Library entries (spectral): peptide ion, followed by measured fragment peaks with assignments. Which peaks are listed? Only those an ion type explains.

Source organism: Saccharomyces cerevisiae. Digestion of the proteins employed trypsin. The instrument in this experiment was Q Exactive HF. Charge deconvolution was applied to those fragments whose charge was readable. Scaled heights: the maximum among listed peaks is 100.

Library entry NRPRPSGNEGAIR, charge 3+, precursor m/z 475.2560
112.087   1% = imm. R-NH3
158.093   2% = y1-NH3
175.119   11% = y1
254.125   4% = b2-NH3
271.151   3% = b2
416.261   7% = y4
469.251   2% = precursor-H2O+++
507.278   3% = b4-NH3
524.306   3% = b4
545.304   3% = y5
716.370   2% = y7
748.381   2% = b7-NH3
803.399   2% = y8
900.453   5% = y9
980.503   1% = a9
1008.502   2% = b9
1065.519   3% = b10
1108.561   6% = a11
1136.556   12% = b11
1153.606   16% = y11
1221.646   5% = a12
1249.643   4% = b12
1423.751   100% = precursor
Reliability: 0.99